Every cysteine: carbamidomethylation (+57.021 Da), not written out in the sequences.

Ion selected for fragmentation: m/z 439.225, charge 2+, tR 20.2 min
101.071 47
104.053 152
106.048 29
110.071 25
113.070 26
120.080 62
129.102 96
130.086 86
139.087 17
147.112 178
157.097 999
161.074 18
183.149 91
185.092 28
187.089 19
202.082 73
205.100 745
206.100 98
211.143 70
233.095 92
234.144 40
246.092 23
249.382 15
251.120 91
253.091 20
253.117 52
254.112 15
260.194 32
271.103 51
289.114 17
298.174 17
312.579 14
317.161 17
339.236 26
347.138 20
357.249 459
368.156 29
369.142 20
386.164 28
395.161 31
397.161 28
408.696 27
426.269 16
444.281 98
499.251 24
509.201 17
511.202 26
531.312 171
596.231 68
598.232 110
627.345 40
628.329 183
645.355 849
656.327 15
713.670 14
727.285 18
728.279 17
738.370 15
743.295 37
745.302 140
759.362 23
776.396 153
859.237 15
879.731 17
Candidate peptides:
* TMNSSPIK: 99%
PTMs: none
Matched intensity: 79%
Bonds covered: 7 of 7
Measured neutral mass: 876.435 Da
Ions assigned:
157.097,int. SP-CO
645.355,y6
205.100,a2
357.249,y3
628.329,y6-NH3
147.112,y1
531.312,y5
776.396,y7
104.053,M immonium
444.281,y4
129.102,y1-H2O
233.095,b2
183.149,int. PI-CO
130.086,y1-NH3
202.082,int. NS
211.143,int. PI
271.103,int. NSS-H2O
627.345,y6-H2O
260.194,y2
386.164,int. NSSP
185.092,int. SP
339.236,y3-H2O
759.362,y7-NH3
246.092,int. MN
347.138,b3
289.114,int. NSS
298.174,int. SPI
426.269,y4-H2O

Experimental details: Fragmentation method: HCD. No biological sample was used; the peptides were synthesised.